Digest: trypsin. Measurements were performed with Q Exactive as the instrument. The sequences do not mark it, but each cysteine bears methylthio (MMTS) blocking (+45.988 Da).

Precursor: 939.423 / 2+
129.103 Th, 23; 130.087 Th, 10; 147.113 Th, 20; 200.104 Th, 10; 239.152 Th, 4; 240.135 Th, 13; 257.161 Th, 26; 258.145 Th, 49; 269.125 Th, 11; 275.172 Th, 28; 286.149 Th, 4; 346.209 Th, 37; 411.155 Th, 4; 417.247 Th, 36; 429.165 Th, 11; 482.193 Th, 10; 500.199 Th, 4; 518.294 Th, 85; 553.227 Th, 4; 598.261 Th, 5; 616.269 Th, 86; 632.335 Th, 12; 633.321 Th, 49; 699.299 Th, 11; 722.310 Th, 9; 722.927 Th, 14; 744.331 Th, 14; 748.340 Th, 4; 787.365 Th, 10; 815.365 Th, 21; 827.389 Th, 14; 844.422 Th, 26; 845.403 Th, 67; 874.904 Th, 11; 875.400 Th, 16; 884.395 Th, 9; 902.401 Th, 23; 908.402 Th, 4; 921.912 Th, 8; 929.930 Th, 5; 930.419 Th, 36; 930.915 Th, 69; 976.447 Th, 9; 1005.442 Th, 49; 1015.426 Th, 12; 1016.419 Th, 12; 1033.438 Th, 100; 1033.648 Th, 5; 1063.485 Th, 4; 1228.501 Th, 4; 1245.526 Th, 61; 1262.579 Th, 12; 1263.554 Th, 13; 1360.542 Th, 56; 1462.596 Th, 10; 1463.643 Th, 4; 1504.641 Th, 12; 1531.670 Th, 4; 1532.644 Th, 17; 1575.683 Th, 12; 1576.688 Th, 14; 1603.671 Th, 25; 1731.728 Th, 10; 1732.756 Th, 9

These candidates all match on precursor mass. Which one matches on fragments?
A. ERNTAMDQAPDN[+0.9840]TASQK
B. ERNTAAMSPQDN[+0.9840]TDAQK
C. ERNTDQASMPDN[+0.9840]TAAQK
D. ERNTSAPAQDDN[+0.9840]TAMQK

Answer: C
b and y ions matched: 6 for A, 8 for B, 23 for C and 7 for D.

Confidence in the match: 99%
Matched peaks: y1-H2O = 129.103, y1-NH3 = 130.087, y1 = 147.113, int(QA) = 200.104, y2-H2O = 257.161, y2-NH3 = 258.145, b2-NH3 = 269.125, y2 = 275.172, b2 = 286.149, y3 = 346.209, y4 = 417.247, int(PDN[+0.9840]T) = 429.165, int(PDN[+0.9840]TA) = 500.199, y5 = 518.294, b5-H2O = 598.261, b5 = 616.269, y6 = 633.321, b6 = 744.331, y7 = 748.340, b7 = 815.365, y8-H2O = 827.389, y8 = 845.403, y16(2+) = 874.904, y16(2+) 13C = 875.400, b8-H2O = 884.395, b8 = 902.401, p-H2O(2+) = 930.419, p-NH3(2+) = 930.915, y9 = 976.447, a9 = 1005.442, b9-H2O = 1015.426, b9-NH3 = 1016.419, b9 = 1033.438, y10 = 1063.485, b11-NH3 = 1228.501, b11 = 1245.526, y12 = 1262.579, b12 = 1360.542, a14 = 1504.641, b14 = 1532.644, y15-NH3 = 1575.683, y15-NH3 13C = 1576.688, b15 = 1603.671, b16 = 1731.728